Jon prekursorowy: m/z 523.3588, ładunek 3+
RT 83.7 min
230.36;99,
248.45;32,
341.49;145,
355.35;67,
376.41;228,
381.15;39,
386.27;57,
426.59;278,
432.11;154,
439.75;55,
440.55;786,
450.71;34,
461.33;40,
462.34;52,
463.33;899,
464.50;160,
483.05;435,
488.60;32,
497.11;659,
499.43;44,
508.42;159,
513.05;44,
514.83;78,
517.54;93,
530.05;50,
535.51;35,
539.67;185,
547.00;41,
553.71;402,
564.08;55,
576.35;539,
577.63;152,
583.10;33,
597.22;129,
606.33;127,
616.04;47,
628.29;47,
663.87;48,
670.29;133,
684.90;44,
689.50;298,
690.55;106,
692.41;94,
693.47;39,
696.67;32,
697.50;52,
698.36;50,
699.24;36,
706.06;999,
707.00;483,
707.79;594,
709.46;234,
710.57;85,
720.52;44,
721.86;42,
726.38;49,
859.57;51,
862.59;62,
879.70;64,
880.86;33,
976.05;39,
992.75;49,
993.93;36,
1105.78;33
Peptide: [TMT6plex]-RIPIK[Acetyl]LISK[TMT6plex]
Chance of being right: 99%
Also possible: none close
Modified residues: a TMT 6/10/11-plex tag on the N-terminus, acetylation on K5 and a TMT 6/10/11-plex tag on K9 | Molecular formula: C68[13C]8H136N16[15N]2O16 | Theoretical neutral mass: 1567.0591 Da | Backbone bonds with an ion: 7 of 8 | Protein: E3 ubiquitin-protein ligase Hakai (CBLL1, Q75N03) | Residues: 25-33 | Organism: Homo sapiens | Measured neutral mass: 1567.055 Da | Order taken from the database: P3-I4
Explained peaks:
- 376.41: y1+
- 463.33: y2+
- 576.35: y3+
- 689.50: y4+
- 859.57: y5+
- 535.51: y7++
- 386.27: b1+
- 499.43: b2+
- 709.46: b4+
- 355.35: b4++
- 879.70: b5+
- 440.55: b5++
- 992.75: b6+
- 497.11: b6++
- 1105.78: b7+
- 553.71: b7++
- 597.22: b8++
- 862.59: b5-NH3+
- 517.54: precursor-H2O+++
- 464.50: y2+ 13C
- 690.55: y4+ 13C
- 710.57: b4+ 13C
- 880.86: b5+ 13C
- 993.93: b6+ 13C

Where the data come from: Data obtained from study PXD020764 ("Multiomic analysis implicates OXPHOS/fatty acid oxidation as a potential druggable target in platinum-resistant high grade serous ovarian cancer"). The sample was taken from Homo sapiens. Sample details: material: cells; health: high grade serous ovarian cancer; extract: acetyl-lysine peptide enrichment (acetylome); multiplexed conditions: cell line pairs (platinum-sensitive and resistant), carboplatin 8 h, 24 h or vehicle, plus bridge channel. Digestion of the proteins employed trypsin. The peptide ions were fragmented by CID; the mass spectrometer was Orbitrap Fusion. Fragments were measured at unit resolution, so match them within 0.5 m/z.